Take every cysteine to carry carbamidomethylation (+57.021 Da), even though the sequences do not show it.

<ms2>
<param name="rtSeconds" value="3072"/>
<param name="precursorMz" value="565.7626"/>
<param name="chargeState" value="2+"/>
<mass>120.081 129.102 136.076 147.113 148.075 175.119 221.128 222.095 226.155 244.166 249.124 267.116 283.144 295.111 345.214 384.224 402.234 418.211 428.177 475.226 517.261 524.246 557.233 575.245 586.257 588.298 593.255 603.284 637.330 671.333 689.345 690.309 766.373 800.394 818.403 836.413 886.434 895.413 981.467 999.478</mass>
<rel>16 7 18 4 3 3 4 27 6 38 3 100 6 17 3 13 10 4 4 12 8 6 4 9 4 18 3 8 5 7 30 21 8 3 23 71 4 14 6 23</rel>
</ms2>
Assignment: MYFTADGTPK (confidence 99%)
Molecular formula: C51H75N11O16S
Theoretical neutral mass: 1129.5114 Da
Error: -0.7 ppm
Matched intensity: 74%
Neutral mass: 1129.511 Da
Stretches of unproven order: none
Labelled peaks: 147.113 [y1+], 244.166 [y2+], 345.214 [y3+], 402.234 [y4+], 517.261 [y5+], 588.298 [y6+], 689.345 [y7+], 836.413 [y8+], 999.478 [y9+], 295.111 [b2+], 129.102 [y1-H2O+], 226.155 [y2-H2O+], 384.224 [y4-H2O+], 671.333 [y7-H2O+], 818.403 [y8-H2O+], 981.467 [y9-H2O+], 267.116 [a2+], 221.128 [int FT-CO], 249.124 [int FT], 120.081 [immonium F], 136.076 [immonium Y]
Likely interfering peptide: GISHEIEEISQGNER (3+, m/z 566.61): 175.119 [y1+], 475.226 [y4+], 524.246 [b5+], 603.284 [y5+], 637.330 [b6+], 766.373 [b7+], 895.413 [b8+]

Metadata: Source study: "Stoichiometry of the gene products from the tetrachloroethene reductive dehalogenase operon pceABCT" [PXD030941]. Cleaved with trypsin. Source instrument: Orbitrap Exploris 480.